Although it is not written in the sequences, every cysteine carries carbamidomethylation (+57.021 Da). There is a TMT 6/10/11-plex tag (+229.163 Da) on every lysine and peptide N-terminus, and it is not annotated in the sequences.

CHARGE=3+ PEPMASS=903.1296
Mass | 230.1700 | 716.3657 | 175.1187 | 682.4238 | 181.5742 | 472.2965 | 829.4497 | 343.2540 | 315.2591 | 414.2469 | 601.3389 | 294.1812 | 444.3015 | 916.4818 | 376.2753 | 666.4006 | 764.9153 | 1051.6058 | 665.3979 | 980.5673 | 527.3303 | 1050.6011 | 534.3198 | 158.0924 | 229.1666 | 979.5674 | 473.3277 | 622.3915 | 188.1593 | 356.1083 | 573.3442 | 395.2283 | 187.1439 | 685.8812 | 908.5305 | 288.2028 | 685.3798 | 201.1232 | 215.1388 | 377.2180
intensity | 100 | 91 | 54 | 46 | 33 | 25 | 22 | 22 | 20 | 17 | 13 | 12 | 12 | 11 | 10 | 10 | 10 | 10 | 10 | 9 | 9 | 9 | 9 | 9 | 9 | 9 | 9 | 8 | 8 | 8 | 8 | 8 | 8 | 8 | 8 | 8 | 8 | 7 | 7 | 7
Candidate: LEEDISSSM(+15.99)TNSTAASRPPVTLR
Assignment confidence: 99%
Calculated monoisotopic mass: 2706.3697 Da
Precursor mass error: -1.0 ppm
Backbone bonds with an ion: 11 of 22
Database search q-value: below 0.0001
Protein match: Poly(rC)-binding protein 2 (Pcbp2, Q61990)
Stretches of unproven order: S7-T10, N11-T13, A14-R17, P18-T21
Assigned peaks: 158.0924 (y1-NH3) | 175.1187 (y1) | 187.1439 (internal TL-CO) | 201.1232 (internal IS) | 215.1388 (internal TL) | 230.1700 (whole tag) | 288.2028 (y2) | 294.1812 (internal PPV) | 315.2591 (a1) | 343.2540 (b1) | 395.2283 (internal PPVT) | 444.3015 (a2) | 472.2965 (b2) | 534.3198 (y10^2+) | 573.3442 (a3) | 601.3389 (b3) | 665.3979 (y6-NH3) | 682.4238 (y6) | 685.3798 (y13^2+) | 685.8812 (y13^2+ isotope) | 716.3657 (b4) | 829.4497 (b5) | 908.5305 (y8-NH3) | 916.4818 (b6) | 979.5674 (y9-NH3) | 980.5673 (y9-NH3 isotope) | 1050.6011 (y10-NH3) | 1051.6058 (y10-NH3 isotope)

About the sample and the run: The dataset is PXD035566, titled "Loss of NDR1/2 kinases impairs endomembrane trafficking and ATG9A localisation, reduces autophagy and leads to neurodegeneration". The material is from Mus musculus. Recorded for this sample: strain: C57BL/6J background; material: hippocampus; time: postnatal day 20; extract: total proteome (phospho-enrichment flow-through), high-pH reversed-phase fraction; tmt mix: 5 control and 5 Ndr1/2 double knockout hippocampi; fraction: high-pH fraction 4. The digesting enzyme was trypsin. Data were collected with HCD fragmentation on Orbitrap Eclipse.